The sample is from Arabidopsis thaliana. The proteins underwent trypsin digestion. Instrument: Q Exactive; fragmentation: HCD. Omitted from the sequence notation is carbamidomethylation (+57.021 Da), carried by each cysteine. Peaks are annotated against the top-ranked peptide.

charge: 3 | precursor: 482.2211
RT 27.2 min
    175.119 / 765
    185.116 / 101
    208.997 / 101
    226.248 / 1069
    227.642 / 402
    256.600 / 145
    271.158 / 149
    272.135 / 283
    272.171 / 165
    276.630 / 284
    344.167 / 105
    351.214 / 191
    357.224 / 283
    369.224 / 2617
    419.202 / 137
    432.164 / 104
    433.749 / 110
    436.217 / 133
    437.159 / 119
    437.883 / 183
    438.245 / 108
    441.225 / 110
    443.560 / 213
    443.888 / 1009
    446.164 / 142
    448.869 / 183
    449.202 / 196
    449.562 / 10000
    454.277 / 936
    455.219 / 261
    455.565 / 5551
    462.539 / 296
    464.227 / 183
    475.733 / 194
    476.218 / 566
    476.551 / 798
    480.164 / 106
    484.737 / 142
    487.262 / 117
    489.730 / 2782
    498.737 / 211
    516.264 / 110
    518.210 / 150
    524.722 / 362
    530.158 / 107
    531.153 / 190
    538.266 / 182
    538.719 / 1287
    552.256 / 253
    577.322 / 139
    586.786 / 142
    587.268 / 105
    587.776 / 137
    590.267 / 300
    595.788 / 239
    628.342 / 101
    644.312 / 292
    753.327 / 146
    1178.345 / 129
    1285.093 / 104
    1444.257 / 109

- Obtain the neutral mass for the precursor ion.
  The m/z less the proton mass (1.00728), all multiplied by 3, is 1443.641 Da.

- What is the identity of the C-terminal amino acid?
  Arginine (R).

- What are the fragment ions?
  175.119 [y1], 272.171 [y2], 369.224 [y3], 185.116 [y3++], 587.268 [y9++], 272.135 [b2], 419.202 [b3], 590.267 [b5], 753.327 [b6], 455.219 [b7++], 538.719 [b8++], 351.214 [y3-H2O], 438.245 [y4-H3PO4], 518.210 [y4-H2O], 595.788 [y10-H3PO4++], 489.730 [b8-H3PO4++], 586.786 [b10-H3PO4++], 449.562 [parent-H3PO4+++], 476.218 [parent-H2O+++], 476.551 [parent-H2O+++ 13C]

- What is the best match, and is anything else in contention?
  {"RDFNGYRS[+79.9663]PPR": "very high, 99%"}

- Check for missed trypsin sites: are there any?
  Total missed: 2 (after R1 and R7).

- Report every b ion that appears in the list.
  b2, b3, b5, b6, b7 and b8.

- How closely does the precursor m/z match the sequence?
  The error is +0.4 ppm, given a calculated m/z of 482.2209.